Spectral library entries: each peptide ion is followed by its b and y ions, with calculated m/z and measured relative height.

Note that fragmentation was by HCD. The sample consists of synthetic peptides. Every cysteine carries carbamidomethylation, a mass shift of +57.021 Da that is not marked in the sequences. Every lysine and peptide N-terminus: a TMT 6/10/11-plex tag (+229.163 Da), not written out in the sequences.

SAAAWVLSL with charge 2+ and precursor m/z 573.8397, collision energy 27
	815.461,999 b6
	716.393,779 b5
	219.134,470 y2
	928.545,310 b7
	530.314,220 b4
	332.218,130 y3
	132.102,60 y1
	459.276,20 b3
	431.286,10 y4
	688.403,10 y6

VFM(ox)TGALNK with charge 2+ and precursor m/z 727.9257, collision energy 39
	329.239,999 b1
	476.307,360 b2
	376.276,350 y1
	490.319,330 y2
	731.461,330 y5
	603.403,160 y3
	832.509,140 y6
	674.440,100 y4
	623.342,40 b3
	852.449,20 b6
	781.412,10 b5
	1126.613,10 y8

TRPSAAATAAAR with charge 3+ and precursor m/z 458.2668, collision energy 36
	528.804,999 b9^2
	175.119,909 y1
	493.285,699 b8^2
	564.322,609 b10^2
	489.278,539 y5
	560.315,420 y6
	886.474,390 y10
	388.230,360 y4
	631.352,350 y7
	244.163,310 b2^2
	702.389,160 y8
	442.761,140 b7^2
	599.841,100 b11^2
	317.193,90 y3
	407.243,80 b6^2
	292.690,60 b3^2
	789.421,60 y9
	245.143,50 y5^2

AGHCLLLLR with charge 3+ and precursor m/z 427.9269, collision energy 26
	328.163,999 b4^2
	514.371,869 y4
	495.288,569 b3
	627.455,569 y5
	384.705,400 b5^2
	787.486,400 y6
	401.287,390 y3
	248.147,320 b3^2
	358.229,250 b2
	441.247,200 b6^2
	175.119,140 y1
	394.247,110 y6^2
	288.203,100 y2
	497.789,60 b7^2
	655.318,50 b4
	462.776,30 y7^2
	491.287,30 y8^2
	301.207,20 b1
	554.331,10 b8^2

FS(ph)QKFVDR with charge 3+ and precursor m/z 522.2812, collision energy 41
	175.119,999 y1
	377.239,110 b1
	447.274,70 y5^2
	511.303,70 y6^2
	290.146,60 y2
	536.283,60 y4
	515.280,50 b4^2
	389.214,40 y3
	588.815,20 b5^2
	638.349,20 b6^2

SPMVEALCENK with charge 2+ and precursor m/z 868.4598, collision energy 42
	317.202,999 b1
	545.295,539 b3
	376.276,390 y1
	773.406,390 b5
	490.319,340 y2
	644.364,290 b4
	779.392,250 y4
	844.444,230 b6
	619.361,170 y3
	892.476,100 y5
	963.513,100 y6
	1092.556,70 y7
	414.255,60 b2
	957.528,60 b7
	1191.624,30 y8
	1117.558,20 b8
	1419.717,20 y10

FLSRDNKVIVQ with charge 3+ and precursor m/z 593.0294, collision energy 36
	147.076,999 y1
	246.145,500 y2
	424.745,500 b5^2
	766.472,500 b9^2
	709.930,250 b8^2

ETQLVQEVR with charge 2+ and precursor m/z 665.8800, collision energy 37
	701.403,999 b4
	588.319,769 b3
	274.187,699 y2
	800.472,579 b5
	175.119,569 y1
	972.547,480 y8
	928.530,410 b6
	1057.573,350 b7
	359.213,270 b1
	460.260,160 b2
	871.500,150 y7
	743.441,140 y6
	630.357,100 y5
	531.289,70 y4
	403.230,40 y3

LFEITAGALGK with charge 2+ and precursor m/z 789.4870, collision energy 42
	343.254,999 b1
	619.365,939 b3
	433.297,579 y2
	490.323,440 b2
	376.276,320 y1
	674.440,280 y5
	546.381,270 y3
	732.449,270 b4
	846.525,220 y7
	745.477,200 y6
	833.497,170 b5
	961.556,150 b7
	617.418,110 y4
	1032.593,100 b8
	959.609,80 y8
	904.534,70 b6
	618.363,50 y10^2
	1235.720,50 y10
	1088.651,40 y9
	1145.677,20 b9
	1202.698,10 b10

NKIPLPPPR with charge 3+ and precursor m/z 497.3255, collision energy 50
	351.239,999 b2^2
	407.781,799 b3^2
	175.119,629 y1
	466.277,539 y4
	344.213,330 b1
	369.224,270 y3
	676.414,210 y6
	272.172,200 y2
	512.850,150 b5^2
	456.308,100 b4^2
	658.429,70 b8^2
	701.471,70 b2
	579.361,50 y5
	814.555,30 b3
	789.498,20 y7
	233.642,10 y4^2

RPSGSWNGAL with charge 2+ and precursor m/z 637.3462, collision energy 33
	571.799,999 b9^2
	536.280,769 b8^2
	507.770,350 b7^2
	386.271,130 b1
	132.102,110 y1
	1014.532,90 b7
	203.139,70 y2
	450.748,70 b6^2
	900.489,70 b6
	1071.553,70 b8
	888.421,50 y9
	1142.590,40 b9
	357.708,30 b5^2
	714.410,30 b5
	260.160,20 y3
	374.203,20 y4
	627.378,20 b4

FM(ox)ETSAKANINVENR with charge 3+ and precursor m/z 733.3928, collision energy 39
	289.162,999 y2
	175.119,539 y1
	722.907,480 y11^2
	377.239,440 b1
	929.480,280 y8
	631.316,180 y5
	679.391,180 y10^2
	773.431,180 y12^2
	841.453,170 b11^2
	727.889,130 b9^2
	744.400,130 y6
	837.952,130 y13^2
	858.443,130 y7
	517.273,120 y4
	418.204,110 y3
	635.349,100 b7^2
	643.873,80 y9^2
	670.868,70 b8^2
	784.431,40 b10^2
	912.433,40 b6
	524.274,30 b2
	653.317,30 b3
	754.364,30 b4

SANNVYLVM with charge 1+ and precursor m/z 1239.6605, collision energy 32
	878.457,999 b6
	715.394,849 b5
	616.325,759 b4
	991.541,759 b7
	1090.609,330 b8
	502.282,180 b3
	388.239,100 b2
	317.202,70 b1